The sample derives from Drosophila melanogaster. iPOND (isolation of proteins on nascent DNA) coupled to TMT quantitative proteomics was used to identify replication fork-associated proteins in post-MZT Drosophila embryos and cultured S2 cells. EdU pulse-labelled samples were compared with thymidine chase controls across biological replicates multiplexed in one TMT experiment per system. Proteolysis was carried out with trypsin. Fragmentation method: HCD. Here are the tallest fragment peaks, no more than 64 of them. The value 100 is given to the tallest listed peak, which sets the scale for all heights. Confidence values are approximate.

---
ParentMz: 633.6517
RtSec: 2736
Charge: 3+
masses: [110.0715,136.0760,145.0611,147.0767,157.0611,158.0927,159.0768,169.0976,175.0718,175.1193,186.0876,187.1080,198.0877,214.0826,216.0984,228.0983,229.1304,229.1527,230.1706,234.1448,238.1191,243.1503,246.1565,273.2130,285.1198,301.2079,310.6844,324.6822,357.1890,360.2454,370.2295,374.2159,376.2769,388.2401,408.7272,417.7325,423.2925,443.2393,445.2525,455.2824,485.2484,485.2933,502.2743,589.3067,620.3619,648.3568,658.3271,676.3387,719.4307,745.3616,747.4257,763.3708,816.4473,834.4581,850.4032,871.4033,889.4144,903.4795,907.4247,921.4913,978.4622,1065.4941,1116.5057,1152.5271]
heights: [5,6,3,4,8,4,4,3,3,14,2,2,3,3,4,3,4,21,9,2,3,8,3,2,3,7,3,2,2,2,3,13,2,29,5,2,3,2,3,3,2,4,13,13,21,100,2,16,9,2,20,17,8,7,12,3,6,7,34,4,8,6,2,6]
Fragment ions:
175.12,y1
246.16,y2
374.22,y4
445.25,y5
502.27,y6
589.31,y7
676.34,y8
763.37,y9
850.40,y10
907.42,y11
978.46,y12
1065.49,y13
1152.53,y14
301.21,b1
388.24,b2
485.29,b3
648.36,b4
747.43,b5
834.46,b6
921.49,b7
158.09,y1-NH3
229.13,y2-NH3
357.19,y4-NH3
485.25,y6-NH3
658.33,y8-H2O
745.36,y9-H2O
889.41,y11-H2O
370.23,b2-H2O
816.45,b6-H2O
903.48,b7-H2O
273.21,a1
360.25,a2
620.36,a4
719.43,a5
145.06,int. GS
147.08,int. SS-CO
157.06,int. SS-H2O
159.08,int. SA
169.10,int. VS-H2O
175.07,int. SS
186.09,int. GAG
187.11,int. VS
198.09,int. SAG-H2O
216.10,int. SAG
136.08,Y immonium
230.17,intact tag
Best match: (tmt)-ASPYVSSAGSSSSGAGAAR
Conf.: 99%
Other contenders: none in contention
Modified residues: a TMT 6/10/11-plex tag on the N-terminus | Molecular formula: C75[13C]4H128N23[15N]O30 | Precursor error: -0.0 ppm | Bond coverage: 17 of 18 | Protein: BTB-protein-VII, isoform F (BtbVII, Q9VZU5) | Protein positions: 881-899 | Precursor neutral mass: 1897.933 Da